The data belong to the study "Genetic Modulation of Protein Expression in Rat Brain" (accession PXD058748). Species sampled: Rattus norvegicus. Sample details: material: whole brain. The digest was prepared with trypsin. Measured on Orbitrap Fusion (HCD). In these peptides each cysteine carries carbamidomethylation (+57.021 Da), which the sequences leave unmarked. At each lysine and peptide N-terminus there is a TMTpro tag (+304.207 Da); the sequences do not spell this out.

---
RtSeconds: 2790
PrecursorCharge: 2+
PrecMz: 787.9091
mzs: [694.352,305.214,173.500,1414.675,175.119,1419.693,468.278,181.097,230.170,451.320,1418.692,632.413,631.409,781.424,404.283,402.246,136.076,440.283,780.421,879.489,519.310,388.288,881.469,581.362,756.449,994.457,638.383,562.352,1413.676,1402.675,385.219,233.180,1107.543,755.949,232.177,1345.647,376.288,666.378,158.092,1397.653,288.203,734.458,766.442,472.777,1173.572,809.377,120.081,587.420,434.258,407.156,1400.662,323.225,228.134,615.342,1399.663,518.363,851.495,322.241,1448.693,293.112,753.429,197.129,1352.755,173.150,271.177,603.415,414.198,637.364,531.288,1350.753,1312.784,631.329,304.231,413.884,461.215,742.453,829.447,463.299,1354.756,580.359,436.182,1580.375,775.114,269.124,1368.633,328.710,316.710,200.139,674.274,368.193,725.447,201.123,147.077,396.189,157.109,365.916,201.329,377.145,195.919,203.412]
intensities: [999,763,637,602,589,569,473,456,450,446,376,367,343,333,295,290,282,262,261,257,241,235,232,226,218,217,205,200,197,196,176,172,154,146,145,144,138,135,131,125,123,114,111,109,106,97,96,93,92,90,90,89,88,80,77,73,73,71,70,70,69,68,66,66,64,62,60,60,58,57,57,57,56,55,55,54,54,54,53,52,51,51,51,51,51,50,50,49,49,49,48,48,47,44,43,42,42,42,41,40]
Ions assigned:
immonium Y 136.076
y1-H2O 157.109
y1-NH3 158.092
y1 175.119
y2-NH3 271.177
y2 288.203
tag ion 305.214
y3-NH3 385.219
y6-H2O++ 396.189
y3 402.246
internal QDY 407.156
internal LGQD 414.198
a1 440.283
b1 468.278
y4 531.288
b2 581.362
b3 638.383
y5 694.352
b4 766.442
y6 809.377
b5 881.469
y8 994.457
y9 1107.543
b7 1173.572
Proposed peptide: YLGQDYENLR
Confidence: 99%
Modified residues: only the fixed ones
Chemical formula: C64[13C]7H108N16[15N]2O22
Share of listed intensity explained: 35%
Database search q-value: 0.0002
Species: Rattus norvegicus
Observed mass: 1573.804 Da